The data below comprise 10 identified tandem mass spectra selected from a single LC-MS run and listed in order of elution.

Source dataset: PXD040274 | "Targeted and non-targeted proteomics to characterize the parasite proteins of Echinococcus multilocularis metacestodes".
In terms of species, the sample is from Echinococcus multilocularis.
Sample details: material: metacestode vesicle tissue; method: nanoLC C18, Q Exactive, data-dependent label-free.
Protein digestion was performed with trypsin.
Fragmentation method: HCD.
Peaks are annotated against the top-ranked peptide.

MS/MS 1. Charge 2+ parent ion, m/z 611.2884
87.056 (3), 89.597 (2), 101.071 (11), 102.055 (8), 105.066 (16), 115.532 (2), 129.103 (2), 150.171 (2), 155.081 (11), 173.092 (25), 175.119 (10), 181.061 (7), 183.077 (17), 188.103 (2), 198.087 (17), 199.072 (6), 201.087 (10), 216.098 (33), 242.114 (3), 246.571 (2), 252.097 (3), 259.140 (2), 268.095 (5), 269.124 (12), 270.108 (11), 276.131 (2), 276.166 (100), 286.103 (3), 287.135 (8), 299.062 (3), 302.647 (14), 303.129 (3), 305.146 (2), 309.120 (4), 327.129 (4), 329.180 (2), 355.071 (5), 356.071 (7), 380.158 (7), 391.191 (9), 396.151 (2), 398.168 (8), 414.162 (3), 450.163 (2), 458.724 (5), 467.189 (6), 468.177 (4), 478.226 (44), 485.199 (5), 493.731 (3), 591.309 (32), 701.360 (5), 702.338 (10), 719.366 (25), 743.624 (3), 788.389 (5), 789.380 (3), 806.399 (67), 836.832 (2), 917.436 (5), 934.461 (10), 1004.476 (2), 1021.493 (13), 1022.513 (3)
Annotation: {"y1": 175.12, "y2": 276.17, "y3": 391.19, "y4": 478.23, "y5": 591.31, "y6": 719.37, "y7": 806.40, "y8": 934.46, "y9": 1021.49, "b2": 201.09, "y2-NH3": 259.14, "y6-H2O": 701.36, "y6-NH3": 702.34, "y7-H2O": 788.39, "y7-NH3": 789.38, "y8-NH3": 917.44, "y8-H2O++": 458.72, "b2-H2O": 183.08, "b3-H2O": 270.11, "b4-H2O": 398.17, "b5-H2O": 485.20, "a1": 102.06, "a2": 173.09, "internal-SQ-CO": 188.10, "internal-SQ-H2O": 198.09, "internal-SQ": 216.10, "internal-ASQ-H2O": 269.12, "internal-ASQ": 287.14, "internal-SQS": 303.13, "internal-SQI": 329.18, "imm(Q)": 101.07}
Top hit: EASQSQISDTR, probability 99%
Explained intensity: 78%; Bonds covered: 9 of 10; Organism: Echinococcus multilocularis

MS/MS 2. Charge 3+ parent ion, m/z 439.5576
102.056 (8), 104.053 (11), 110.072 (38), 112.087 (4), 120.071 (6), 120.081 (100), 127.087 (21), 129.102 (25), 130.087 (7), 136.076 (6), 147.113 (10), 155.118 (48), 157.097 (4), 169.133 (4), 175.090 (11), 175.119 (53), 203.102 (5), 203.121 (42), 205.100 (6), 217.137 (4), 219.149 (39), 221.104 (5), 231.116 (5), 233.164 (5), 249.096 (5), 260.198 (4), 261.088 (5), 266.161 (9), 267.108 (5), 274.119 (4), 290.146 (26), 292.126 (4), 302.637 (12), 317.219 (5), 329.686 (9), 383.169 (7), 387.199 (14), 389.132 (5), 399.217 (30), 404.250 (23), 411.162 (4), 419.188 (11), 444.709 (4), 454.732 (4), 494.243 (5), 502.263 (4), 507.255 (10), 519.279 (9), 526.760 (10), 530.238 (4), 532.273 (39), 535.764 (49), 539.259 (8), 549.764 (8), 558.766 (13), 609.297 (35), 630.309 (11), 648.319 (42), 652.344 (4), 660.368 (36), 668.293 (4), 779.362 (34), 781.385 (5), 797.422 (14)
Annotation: {"y1": 175.12, "y2": 290.15, "y3": 419.19, "y4": 532.27, "y5": 660.37, "y6": 797.42, "y6++": 399.22, "y8++": 507.26, "y9++": 535.76, "y10++": 609.30, "y7-H2O++": 454.73, "y9-H2O++": 526.76, "a2": 219.15, "internal-EH-H2O": 249.10, "internal-HK": 266.16, "internal-EH": 267.11, "internal-FGS-H2O": 274.12, "internal-FGS": 292.13, "internal-GSEH": 411.16, "imm(E)": 102.06, "imm(H)": 110.07, "imm(R-NH3)": 112.09, "imm(F)": 120.08}
Top hit: VFGSEHKLEDR, probability 99%
Explained intensity: 53%; Bonds covered: 9 of 10; Organism: Echinococcus multilocularis

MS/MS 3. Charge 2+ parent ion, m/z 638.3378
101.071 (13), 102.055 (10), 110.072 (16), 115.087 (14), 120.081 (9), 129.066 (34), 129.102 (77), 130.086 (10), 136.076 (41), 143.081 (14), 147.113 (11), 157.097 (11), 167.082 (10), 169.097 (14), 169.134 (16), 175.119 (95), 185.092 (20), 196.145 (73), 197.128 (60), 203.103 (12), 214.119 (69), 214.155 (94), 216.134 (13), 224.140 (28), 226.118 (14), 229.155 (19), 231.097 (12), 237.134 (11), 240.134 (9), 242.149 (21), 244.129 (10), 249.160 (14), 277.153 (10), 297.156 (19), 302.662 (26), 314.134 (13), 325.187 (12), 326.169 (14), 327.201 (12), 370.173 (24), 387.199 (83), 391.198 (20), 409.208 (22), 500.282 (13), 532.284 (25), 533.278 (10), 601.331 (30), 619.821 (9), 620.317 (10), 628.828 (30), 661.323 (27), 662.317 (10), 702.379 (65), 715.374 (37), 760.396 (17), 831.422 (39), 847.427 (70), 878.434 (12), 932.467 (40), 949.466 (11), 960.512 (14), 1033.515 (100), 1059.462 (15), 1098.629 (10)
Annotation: {"y1": 147.11, "y7": 715.37, "y8": 878.43, "y9": 949.47, "b2": 214.12, "b3": 327.20, "y1-H2O": 129.10, "y1-NH3": 130.09, "imm(Q)": 101.07, "imm(Y)": 136.08}
Top hit: VNIAYPANGTQK, probability 90%
Explained intensity: 17%; Bonds covered: 5 of 11; Organism: Echinococcus multilocularis
Apparently also in the isolation window: QITTETTIPDR (2+), giving y1 175.12, b2 242.15, y3 387.20, y4 500.28, y5 601.33, y6 702.38, y7 831.42, y8 932.47, y9 1033.52

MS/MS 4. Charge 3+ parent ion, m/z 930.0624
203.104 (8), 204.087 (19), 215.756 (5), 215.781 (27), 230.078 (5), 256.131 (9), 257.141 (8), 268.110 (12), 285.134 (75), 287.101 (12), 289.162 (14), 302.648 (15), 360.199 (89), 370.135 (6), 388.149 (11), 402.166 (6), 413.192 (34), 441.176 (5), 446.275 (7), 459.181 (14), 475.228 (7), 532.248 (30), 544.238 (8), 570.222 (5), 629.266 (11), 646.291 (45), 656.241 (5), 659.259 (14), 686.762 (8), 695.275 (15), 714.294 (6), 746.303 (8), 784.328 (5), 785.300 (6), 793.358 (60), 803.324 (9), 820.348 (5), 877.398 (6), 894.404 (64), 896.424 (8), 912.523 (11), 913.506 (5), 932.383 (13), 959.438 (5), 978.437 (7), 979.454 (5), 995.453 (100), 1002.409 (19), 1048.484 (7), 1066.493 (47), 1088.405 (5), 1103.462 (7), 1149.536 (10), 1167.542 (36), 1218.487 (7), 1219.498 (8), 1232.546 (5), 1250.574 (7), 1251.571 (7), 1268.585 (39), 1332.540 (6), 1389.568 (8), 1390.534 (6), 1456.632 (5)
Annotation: {"y3": 289.16, "y4": 360.20, "y5": 475.23, "y6": 532.25, "y7": 646.29, "y8": 793.36, "y9": 894.40, "y10": 995.45, "y11": 1066.49, "y12": 1167.54, "y13": 1268.59, "y15": 1456.63, "b2": 285.13, "b3": 413.19, "b4": 544.24, "b5": 659.26, "b6": 746.30, "b7": 803.32, "b7++": 402.17, "b9": 1002.41, "b10": 1103.46, "b11": 1218.49, "b12": 1332.54, "b13": 1389.57, "b13++": 695.28, "y7-NH3": 629.27, "y10-NH3": 978.44, "y11-H2O": 1048.48, "y12-H2O": 1149.54, "y13-H2O": 1250.57, "y13-NH3": 1251.57, "b7-H2O": 785.30, "b13-NH3++": 686.76, "a2": 257.14, "internal-TT": 203.10, "internal-DN": 230.08, "internal-DNG": 287.10, "internal-DSGQ": 388.15, "b11 iso1": 1219.50}
Top hit: FHQMDSGQATDNGMTTATTFNGDAGGR, probability 99%
Explained intensity: 80%; Bonds covered: 22 of 26; Organism: Echinococcus multilocularis

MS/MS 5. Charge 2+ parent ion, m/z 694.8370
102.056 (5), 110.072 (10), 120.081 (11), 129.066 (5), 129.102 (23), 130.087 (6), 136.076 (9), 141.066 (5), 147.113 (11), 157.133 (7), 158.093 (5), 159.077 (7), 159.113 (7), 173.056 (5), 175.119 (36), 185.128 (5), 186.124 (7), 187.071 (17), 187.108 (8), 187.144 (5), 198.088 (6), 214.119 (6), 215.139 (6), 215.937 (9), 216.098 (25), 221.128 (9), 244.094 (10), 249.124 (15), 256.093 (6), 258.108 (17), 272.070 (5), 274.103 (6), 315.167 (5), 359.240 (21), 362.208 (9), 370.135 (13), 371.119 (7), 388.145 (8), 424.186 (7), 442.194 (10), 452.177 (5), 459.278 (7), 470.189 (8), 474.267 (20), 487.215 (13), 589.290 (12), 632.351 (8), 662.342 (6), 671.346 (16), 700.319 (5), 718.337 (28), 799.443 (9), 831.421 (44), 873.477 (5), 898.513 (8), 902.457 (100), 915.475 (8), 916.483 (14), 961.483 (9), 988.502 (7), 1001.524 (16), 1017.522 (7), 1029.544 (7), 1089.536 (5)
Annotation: {"y1": 175.12, "y3": 359.24, "y4": 474.27, "y5": 589.29, "y6": 718.34, "y7": 831.42, "y8": 902.46, "y9": 1001.52, "b2": 173.06, "b3": 274.10, "b4": 388.15, "b5": 487.22, "y1-NH3": 158.09, "y6-H2O": 700.32, "b3-H2O": 256.09, "b4-H2O": 370.14, "b4-NH3": 371.12, "b5-NH3": 470.19, "internal-AL-CO": 157.13, "internal-DA-CO": 159.08, "internal-AL": 185.13, "internal-NV-CO": 186.12, "internal-DA": 187.07, "internal-TN-H2O": 198.09, "internal-NV": 214.12, "internal-TN": 216.10, "internal-TNV": 315.17, "imm(E)": 102.06}
Top hit: GDTNVALEDDALR, probability 99%
Explained intensity: 58%; Bonds covered: 10 of 12; Organism: Echinococcus multilocularis

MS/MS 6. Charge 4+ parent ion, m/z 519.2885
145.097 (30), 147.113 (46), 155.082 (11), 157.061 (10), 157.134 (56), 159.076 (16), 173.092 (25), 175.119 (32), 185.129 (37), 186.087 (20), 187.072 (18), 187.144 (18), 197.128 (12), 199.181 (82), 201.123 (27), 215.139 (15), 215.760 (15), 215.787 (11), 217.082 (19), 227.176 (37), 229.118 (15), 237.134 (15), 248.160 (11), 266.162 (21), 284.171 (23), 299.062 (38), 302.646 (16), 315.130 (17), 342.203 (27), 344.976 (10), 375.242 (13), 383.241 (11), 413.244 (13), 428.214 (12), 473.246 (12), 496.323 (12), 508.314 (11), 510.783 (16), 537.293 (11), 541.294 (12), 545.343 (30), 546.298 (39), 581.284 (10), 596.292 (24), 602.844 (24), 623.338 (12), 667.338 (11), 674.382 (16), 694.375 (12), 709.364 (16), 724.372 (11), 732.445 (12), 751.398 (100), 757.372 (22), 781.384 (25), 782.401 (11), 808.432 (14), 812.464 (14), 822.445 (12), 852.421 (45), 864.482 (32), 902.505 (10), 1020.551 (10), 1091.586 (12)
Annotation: {"y1": 147.11, "y2": 284.17, "y3": 383.24, "y4": 496.32, "y6": 732.45, "y9": 1020.55, "y9++": 510.78, "y10": 1091.59, "y10++": 546.30, "y11++": 602.84, "b2": 227.18, "b3": 342.20, "b4": 413.24, "b5": 541.29, "b7": 757.37, "y2-H2O": 266.16, "y10-H2O++": 537.29, "y15-H2O++": 822.45, "b15-NH3++": 781.38, "a2": 199.18, "internal-DAQ": 315.13, "internal-IDAQ": 428.21}
Top hit: IIDAQTDLIANSSHVIVHK, probability 99%
Explained intensity: 36%; Bonds covered: 13 of 18; Organism: Echinococcus multilocularis

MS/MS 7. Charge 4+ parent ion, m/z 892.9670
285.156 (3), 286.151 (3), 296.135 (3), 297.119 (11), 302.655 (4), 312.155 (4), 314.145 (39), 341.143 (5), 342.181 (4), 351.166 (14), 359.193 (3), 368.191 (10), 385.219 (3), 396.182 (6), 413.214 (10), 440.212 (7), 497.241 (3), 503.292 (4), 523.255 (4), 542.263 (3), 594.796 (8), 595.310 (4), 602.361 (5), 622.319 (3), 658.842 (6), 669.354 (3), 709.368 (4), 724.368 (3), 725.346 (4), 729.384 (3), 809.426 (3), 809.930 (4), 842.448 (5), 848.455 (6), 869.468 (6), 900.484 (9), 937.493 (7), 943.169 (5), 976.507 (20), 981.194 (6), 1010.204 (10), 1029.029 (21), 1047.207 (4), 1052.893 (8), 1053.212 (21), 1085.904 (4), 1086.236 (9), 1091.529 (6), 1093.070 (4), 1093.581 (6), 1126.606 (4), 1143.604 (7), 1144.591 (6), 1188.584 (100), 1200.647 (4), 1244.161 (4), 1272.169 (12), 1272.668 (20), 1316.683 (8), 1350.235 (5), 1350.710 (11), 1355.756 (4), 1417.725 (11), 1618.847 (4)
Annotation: {"y4": 503.29, "y5": 602.36, "y9": 976.51, "y10": 1091.53, "y11": 1188.58, "y11++": 594.80, "y12": 1316.68, "y12++": 658.84, "y13": 1417.73, "y13++": 709.37, "y15++": 809.43, "y19++": 1029.03, "y20++": 1093.07, "y21++": 1143.60, "y24++": 1272.17, "y24+++": 848.46, "y26++": 1350.24, "y26+++": 900.48, "y27+++": 943.17, "y30+++": 1052.89, "y31+++": 1085.90, "b3": 314.15, "b4": 413.21, "b5": 542.26, "b3-H2O": 296.14, "b3-NH3": 297.12, "b4-NH3": 396.18, "b7-H2O": 724.37, "b7-NH3": 725.35, "a3": 286.15, "a4": 385.22, "internal-QGV": 285.16, "internal-PNE": 341.14, "internal-GSIT": 359.19, "internal-PNEV": 440.21, "y15++ iso1": 809.93, "y31+++ iso1": 1086.24, "y20++ iso1": 1093.58, "y24++ iso1": 1272.67}
Top hit: ANQVESLQGVGSITKPNEVTVTKPDGSTEVINTR, probability 99%
Explained intensity: 73%; Bonds covered: 17 of 33; Organism: Echinococcus multilocularis

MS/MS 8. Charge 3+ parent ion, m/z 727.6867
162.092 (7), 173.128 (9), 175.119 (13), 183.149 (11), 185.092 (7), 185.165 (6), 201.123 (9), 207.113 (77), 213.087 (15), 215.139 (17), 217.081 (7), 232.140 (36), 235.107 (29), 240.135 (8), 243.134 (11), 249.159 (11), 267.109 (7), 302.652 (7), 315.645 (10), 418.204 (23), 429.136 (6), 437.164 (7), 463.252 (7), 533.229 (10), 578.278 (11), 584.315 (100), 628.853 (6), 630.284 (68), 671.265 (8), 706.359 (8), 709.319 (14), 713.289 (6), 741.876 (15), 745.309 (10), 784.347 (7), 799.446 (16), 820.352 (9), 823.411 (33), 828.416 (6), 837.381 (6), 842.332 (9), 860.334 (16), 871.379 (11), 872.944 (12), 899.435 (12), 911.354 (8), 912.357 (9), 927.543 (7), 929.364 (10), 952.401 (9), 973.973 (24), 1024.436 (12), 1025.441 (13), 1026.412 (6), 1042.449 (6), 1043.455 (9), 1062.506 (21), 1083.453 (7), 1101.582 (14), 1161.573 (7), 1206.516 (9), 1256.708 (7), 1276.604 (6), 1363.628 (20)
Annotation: {"y1": 175.12, "y5": 584.32, "y12++": 706.36, "y13++": 741.88, "y14++": 823.41, "y15++": 872.94, "y17++": 973.97, "b2": 235.11, "b4": 437.16, "b9": 1043.46, "b9-H2O": 1025.44, "a2": 207.11}
Top hit: SFSDVYALC(cam)VSRPDPQSPR, probability 90%
Explained intensity: 36%; Bonds covered: 8 of 18; Organism: Echinococcus multilocularis
Apparently also in the isolation window: TDDIMHESIYIDDPDADGR (3+), giving b2 217.08, y2 232.14, y4 418.20, y5 533.23, y6 630.28, b6 713.29, y7 745.31, b7 842.33, y8 860.33, b8 929.36, b9 1042.45

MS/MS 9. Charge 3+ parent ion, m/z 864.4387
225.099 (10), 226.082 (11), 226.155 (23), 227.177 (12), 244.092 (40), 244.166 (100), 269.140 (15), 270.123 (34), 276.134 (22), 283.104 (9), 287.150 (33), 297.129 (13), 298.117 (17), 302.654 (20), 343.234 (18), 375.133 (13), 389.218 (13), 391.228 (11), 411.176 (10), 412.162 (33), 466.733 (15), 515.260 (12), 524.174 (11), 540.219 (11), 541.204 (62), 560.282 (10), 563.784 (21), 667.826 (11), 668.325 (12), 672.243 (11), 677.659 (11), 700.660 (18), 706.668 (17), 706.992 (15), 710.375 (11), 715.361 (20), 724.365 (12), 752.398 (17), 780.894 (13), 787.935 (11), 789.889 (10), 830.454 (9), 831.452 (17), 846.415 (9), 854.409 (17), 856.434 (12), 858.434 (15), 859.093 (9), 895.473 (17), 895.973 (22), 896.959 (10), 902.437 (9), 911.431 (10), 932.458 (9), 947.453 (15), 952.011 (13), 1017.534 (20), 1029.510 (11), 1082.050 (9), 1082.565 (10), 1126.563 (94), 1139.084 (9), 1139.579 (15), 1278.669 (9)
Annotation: {"y2": 244.17, "y3": 343.23, "y14++": 787.94, "y15++": 831.45, "y16++": 895.47, "y17++": 952.01, "y18++": 1017.53, "y19++": 1082.05, "y20++": 1139.08, "y2-H2O": 226.16, "b2-H2O": 297.13, "b2-NH3": 298.12, "b3-H2O": 411.18, "b3-NH3": 412.16, "b4-H2O": 540.22, "b4-NH3": 541.20, "b5-NH3": 672.24, "b15-H2O++": 854.41, "b16-H2O++": 947.45, "a2": 287.15, "prec-H2O+++": 858.43, "internal-NEM": 375.13, "y16++ iso1": 895.97, "y20++ iso1": 1139.58}
Top hit: QWNEMIQSPGRPVAMWHSIVPK, probability 90%
Explained intensity: 45%; Bonds covered: 9 of 21; Organism: Echinococcus multilocularis

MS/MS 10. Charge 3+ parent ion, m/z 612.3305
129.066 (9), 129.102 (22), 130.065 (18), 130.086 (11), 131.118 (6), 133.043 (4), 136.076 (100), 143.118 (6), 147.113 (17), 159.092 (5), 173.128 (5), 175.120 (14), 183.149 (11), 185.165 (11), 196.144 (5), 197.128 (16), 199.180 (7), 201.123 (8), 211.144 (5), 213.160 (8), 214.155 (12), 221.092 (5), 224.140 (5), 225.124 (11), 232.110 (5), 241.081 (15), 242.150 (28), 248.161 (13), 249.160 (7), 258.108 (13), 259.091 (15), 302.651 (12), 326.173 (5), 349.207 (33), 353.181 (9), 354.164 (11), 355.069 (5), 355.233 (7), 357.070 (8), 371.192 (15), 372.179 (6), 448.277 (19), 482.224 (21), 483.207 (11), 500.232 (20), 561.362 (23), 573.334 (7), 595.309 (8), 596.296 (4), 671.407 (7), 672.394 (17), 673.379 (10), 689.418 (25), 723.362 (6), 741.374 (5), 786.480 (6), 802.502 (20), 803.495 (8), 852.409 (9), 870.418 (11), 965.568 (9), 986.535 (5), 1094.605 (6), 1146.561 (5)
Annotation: {"y1": 147.11, "y2": 248.16, "y3": 349.21, "y4": 448.28, "y5": 561.36, "y6": 689.42, "y7": 802.50, "y8": 965.57, "y9": 1094.61, "b2": 242.15, "b3": 371.19, "b4": 500.23, "b6": 741.37, "b7": 870.42, "b9": 1146.56, "y1-H2O": 129.10, "y1-NH3": 130.09, "y6-H2O": 671.41, "y6-NH3": 672.39, "b2-H2O": 224.14, "b2-NH3": 225.12, "b3-H2O": 353.18, "b3-NH3": 354.16, "b4-H2O": 482.22, "b4-NH3": 483.21, "b5-H2O": 595.31, "b5-NH3": 596.30, "b6-H2O": 723.36, "b7-H2O": 852.41, "a2": 214.16, "internal-VT-CO": 173.13, "internal-LV-CO": 185.17, "internal-VT": 201.12, "internal-LV": 213.16, "internal-EE-H2O": 241.08, "internal-QE": 258.11, "internal-EE": 259.09, "internal-LQL": 355.23, "internal-LEE": 372.18, "imm(Y)": 136.08}
Top hit: QLEEIQEYLQLVTTK, probability 99%
Explained intensity: 76%; Bonds covered: 12 of 14; Organism: Echinococcus multilocularis